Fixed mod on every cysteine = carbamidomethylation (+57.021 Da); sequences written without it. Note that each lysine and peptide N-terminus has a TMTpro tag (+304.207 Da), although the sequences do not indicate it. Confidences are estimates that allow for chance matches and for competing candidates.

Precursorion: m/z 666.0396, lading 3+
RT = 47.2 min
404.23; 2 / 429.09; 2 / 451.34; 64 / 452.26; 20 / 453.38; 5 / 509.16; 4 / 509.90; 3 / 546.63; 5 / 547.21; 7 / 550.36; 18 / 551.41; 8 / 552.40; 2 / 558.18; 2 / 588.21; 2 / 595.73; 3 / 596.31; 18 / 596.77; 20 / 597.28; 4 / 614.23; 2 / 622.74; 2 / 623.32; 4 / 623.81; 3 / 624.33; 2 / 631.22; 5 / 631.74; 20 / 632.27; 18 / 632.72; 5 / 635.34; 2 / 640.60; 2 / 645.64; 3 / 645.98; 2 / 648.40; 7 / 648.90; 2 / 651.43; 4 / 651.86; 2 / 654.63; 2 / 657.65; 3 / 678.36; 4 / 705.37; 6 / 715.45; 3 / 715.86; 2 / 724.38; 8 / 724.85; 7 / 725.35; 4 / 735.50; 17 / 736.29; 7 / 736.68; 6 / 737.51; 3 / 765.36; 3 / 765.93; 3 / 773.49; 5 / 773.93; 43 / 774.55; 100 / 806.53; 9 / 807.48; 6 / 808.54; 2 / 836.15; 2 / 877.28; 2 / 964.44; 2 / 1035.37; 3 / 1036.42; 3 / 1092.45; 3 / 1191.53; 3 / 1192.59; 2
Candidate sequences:
* GGQSANGSAGVAGQVK (high)
Formula: C71[13C]14H144N22[15N]4O28 | Calculated monoisotopic mass: 1995.0994 Da | Error: -1.2 ppm | Explained intensity: 32% | Backbone bonds with an ion: 6 of 15 | Organism: Streptomyces formicae | Observed mass: 1995.097 Da | Residues the ladder does not order: G1-A5, N6-V11
Matched peaks:
- y1, 451.34
- y1 iso1, 452.26
- b12++, 631.74
- y2, 550.36
- y4, 735.50
- y5, 806.53
- y2 iso1, 551.41
- b5, 705.37
- b15++, 773.49
- y3, 678.36

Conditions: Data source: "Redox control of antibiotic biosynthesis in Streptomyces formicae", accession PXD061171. organism=Streptomyces formicae. Experimental condition: material: whole-cell biomass; medium: SFM agar; time: 5 days growth. The digest was prepared with trypsin. The spectra come from Orbitrap Eclipse, and fragmentation was by CID. Fragments were measured at unit resolution, so match them within 0.5 m/z.